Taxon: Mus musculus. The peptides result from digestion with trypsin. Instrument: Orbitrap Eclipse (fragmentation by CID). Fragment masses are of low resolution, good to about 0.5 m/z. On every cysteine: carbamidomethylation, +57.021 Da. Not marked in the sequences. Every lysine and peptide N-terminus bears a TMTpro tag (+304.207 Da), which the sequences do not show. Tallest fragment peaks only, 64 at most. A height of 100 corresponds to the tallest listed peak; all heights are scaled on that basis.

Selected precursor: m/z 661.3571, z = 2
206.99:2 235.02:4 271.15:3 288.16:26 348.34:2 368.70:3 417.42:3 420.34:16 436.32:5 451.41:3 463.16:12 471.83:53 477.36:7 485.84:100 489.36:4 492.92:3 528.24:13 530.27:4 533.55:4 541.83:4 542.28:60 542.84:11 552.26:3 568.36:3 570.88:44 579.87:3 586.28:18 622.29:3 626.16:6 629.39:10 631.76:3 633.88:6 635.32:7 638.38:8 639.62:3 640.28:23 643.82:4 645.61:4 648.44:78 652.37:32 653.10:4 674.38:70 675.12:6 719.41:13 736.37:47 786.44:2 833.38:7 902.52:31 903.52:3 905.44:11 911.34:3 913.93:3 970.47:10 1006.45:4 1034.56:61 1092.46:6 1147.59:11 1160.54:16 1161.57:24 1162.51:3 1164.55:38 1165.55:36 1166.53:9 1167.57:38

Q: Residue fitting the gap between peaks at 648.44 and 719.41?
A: Delta = 70.97; match: alanine (A) (residue mass 71.04).

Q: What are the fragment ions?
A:
ion	m/z
y2-NH3	271.15
y2	288.16
b1	420.34
y4-NH3	586.28
b3	648.44
precursor-H2O^2	652.37
y5	674.38
b4	719.41
y7	902.52
y7 M+1	903.52
b5	905.44
b6	1034.56
b7	1147.59

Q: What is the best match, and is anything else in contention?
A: DIDAWELR
Probability: 0.99

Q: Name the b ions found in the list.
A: b1, b3, b4, b5, b6 and b7.

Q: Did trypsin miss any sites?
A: No, none.

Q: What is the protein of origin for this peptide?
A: Cytochrome c oxidase subunit 5A, mitochondrial (Cox5a, P12787), residues 60 to 67.

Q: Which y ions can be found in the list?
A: y2, y5 and y7.